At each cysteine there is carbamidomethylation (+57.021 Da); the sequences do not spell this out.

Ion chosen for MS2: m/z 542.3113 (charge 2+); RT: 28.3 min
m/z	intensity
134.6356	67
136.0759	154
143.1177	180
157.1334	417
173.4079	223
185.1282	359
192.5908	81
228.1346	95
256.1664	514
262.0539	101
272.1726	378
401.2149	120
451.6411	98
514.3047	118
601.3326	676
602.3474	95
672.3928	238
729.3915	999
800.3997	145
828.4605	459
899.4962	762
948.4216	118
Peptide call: ALAVQSLEPR
Confidence: 0.99
Elemental formula: C47H82N14O15; Mass error: -0.3 ppm; Intensity explained: 77%; Bond coverage: 7 of 9; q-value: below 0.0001; Protein match: ER-bound oxygenase mpaB/mpaB'/Rubber oxygenase catalytic domain-containing protein (FEAC_25090, A0A0D8FU16); Position in protein: 27-36; Taxon: Ferrimicrobium acidiphilum; Precursor neutral mass: 1082.608 Da; Order not fixed by the main ion series: A1-L2, P9-R10
Fragment annotation: {"729.39": "y_6", "899.50": "y_8", "601.33": "y_5", "256.17": "b_3", "828.46": "y_7", "157.13": "a_2", "272.17": "y_2", "185.13": "b_2", "401.21": "y_3", "514.30": "y_4", "228.13": "internal VQ"}

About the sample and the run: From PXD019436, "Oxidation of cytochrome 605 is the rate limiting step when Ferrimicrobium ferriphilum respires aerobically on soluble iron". organism=Ferrimicrobium acidiphilum DSM 19497. Sample details: strain: DSM 19497; material: cells. Digestion enzyme: trypsin. Acquisition details: instrument Orbitrap Fusion, fragmentation HCD.